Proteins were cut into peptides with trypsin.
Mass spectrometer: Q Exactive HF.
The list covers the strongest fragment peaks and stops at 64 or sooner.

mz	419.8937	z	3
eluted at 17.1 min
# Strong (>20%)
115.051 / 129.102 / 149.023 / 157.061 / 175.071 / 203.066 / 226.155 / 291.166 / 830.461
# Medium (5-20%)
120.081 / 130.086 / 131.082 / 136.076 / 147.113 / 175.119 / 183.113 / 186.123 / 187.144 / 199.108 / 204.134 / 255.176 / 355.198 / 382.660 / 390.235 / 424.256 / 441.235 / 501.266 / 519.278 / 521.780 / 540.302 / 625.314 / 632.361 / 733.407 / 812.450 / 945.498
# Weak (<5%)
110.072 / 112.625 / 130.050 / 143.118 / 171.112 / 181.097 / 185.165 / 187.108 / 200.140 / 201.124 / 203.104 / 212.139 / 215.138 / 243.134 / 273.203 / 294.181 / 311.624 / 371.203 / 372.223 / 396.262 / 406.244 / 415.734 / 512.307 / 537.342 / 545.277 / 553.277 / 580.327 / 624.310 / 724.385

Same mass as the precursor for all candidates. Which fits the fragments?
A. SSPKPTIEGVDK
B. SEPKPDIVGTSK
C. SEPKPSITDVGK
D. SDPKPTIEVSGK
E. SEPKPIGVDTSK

Option: D; peptide: SDPKPTIEVSGK.

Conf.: almost certain, 99%
Annotation:
129.10: y1-H2O
830.46: y8
291.17: y3
175.07: a2
203.07: b2
390.24: y4
519.28: y5
204.13: y2
441.24: internal PTIE
147.11: y1
130.09: y1-NH3
501.27: y5-H2O
632.36: y6
540.30: internal PTIEV
733.41: y7
424.26: internal PKPT
812.45: y8-H2O
186.12: y2-H2O
415.73: y8++
537.34: internal PKPTI
372.22: y4-H2O
187.11: y2-NH3